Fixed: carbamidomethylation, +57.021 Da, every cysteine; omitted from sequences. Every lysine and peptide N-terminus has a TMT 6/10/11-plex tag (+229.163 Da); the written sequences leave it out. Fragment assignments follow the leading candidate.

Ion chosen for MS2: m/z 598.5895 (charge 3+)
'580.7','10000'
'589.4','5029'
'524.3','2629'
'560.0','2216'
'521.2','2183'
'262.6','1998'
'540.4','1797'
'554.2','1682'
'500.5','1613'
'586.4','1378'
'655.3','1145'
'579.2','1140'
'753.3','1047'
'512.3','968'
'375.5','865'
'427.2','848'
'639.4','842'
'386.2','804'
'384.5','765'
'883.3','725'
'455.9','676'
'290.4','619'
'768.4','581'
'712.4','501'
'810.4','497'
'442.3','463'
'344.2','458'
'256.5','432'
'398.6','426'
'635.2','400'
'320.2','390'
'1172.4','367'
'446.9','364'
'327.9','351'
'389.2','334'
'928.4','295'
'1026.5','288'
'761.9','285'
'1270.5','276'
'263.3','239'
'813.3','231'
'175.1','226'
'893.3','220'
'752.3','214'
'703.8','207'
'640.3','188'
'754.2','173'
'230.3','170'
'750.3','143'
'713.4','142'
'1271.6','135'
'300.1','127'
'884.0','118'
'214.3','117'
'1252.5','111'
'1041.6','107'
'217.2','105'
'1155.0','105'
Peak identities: 175.1 = y1, 290.4 = y2, 427.2 = y3, 524.3 = y4, 262.6 = y4 2+, 639.4 = y5, 768.4 = y6, 883.3 = y7, 442.3 = y7 2+, 1041.6 = y9, 521.2 = y9 2+, 386.2 = y10 3+, 753.3 = b5, 1026.5 = b8, 1270.5 = b10, 512.3 = y9-H2O 2+, 540.4 = b4-H3PO4, 655.3 = b5-H3PO4, 712.4 = b6-H3PO4, 893.3 = b7-H2O, 928.4 = b8-H3PO4, 703.8 = b12-H3PO4 2+, 640.3 = y5 13C, 713.4 = b6-H3PO4 13C, 754.2 = b5 13C, 1271.6 = b10 13C
Peptide: AGS[+79.9663]IDGTDEDPHDR
Chance of being right: 99%
Chemical formula: C66[13C]4H110N20[15N]O32P | Precursor error: -0.1 ppm | Explained intensity: 38% | Backbone bonds with an ion: 9 of 13 | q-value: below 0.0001 | Protein's organism: Homo sapiens

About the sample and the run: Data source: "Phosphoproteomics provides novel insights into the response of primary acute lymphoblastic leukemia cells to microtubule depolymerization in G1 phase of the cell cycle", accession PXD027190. Sample source (organism): Homo sapiens. The study asks which protein expression and phosphorylation changes follow microtubule depolymerization by vincristine in G1-phase primary acute lymphoblastic leukemia cells. Elutriated G1 cells were treated with vehicle or vincristine for 12 h, with or without palbociclib pretreatment to block death induction, in biological triplicate and measured by TMT-multiplexed phosphoproteomics and total proteomics. Recorded for this sample: strain: ALL-5 primary acute lymphoblastic leukemia cells; material: cells (G1 phase, elutriated); health: acute lymphoblastic leukemia; medium: Iscove's Modified Dulbecco's Medium with supplements; extract: phosphopeptide enriched (TiO2 and Fe-NTA). Protease used: trypsin. The spectra were recorded on Orbitrap Fusion Lumos. Fragment m/z values are accurate only to about 0.5.